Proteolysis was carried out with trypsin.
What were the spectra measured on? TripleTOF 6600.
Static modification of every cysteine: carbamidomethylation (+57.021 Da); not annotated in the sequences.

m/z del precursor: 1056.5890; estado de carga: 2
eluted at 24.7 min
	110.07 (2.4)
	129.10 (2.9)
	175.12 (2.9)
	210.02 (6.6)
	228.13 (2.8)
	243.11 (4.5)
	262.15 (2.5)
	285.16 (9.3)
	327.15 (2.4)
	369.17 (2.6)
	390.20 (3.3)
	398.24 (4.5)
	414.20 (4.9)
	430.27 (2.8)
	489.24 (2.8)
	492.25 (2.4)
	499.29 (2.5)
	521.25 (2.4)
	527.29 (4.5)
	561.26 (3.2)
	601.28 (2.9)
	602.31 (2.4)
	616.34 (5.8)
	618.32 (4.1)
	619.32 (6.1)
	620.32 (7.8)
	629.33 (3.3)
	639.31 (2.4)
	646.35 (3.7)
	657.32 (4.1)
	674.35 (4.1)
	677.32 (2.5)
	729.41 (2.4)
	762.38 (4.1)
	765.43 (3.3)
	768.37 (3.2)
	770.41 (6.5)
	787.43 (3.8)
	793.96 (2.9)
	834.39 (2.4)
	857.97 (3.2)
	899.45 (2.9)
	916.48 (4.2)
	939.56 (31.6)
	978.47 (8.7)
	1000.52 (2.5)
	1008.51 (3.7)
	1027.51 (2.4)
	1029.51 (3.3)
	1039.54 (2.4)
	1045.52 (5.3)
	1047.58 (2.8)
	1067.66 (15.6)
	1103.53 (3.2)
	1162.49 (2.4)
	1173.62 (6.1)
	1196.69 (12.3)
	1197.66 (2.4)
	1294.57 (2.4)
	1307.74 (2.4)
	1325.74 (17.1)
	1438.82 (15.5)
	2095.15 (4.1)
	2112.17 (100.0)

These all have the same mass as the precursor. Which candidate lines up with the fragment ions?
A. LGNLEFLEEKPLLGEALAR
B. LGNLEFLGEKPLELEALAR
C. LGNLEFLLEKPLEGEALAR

(A)
Ion matches (b and y): 18 for A, 10 for B and 11 for C.

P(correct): 0.99
Identified fragments: y1 175.12; b3 285.16; b4 398.24; y4 430.27; b5 527.29; y6 616.34; a6 646.35; b6-NH3 657.32; b6 674.35; y7 729.41; b7-NH3 770.41; b7 787.43; y15²⁺ 857.97; b8-NH3 899.45; b8 916.48; y9 939.56; b9-H2O 1027.51; b9 1045.52; precursor-H2O²⁺ 1047.58; y10 1067.66; b10 1173.62; y11 1196.69; y12-H2O 1307.74; y12 1325.74; y13 1438.82; precursor 2112.17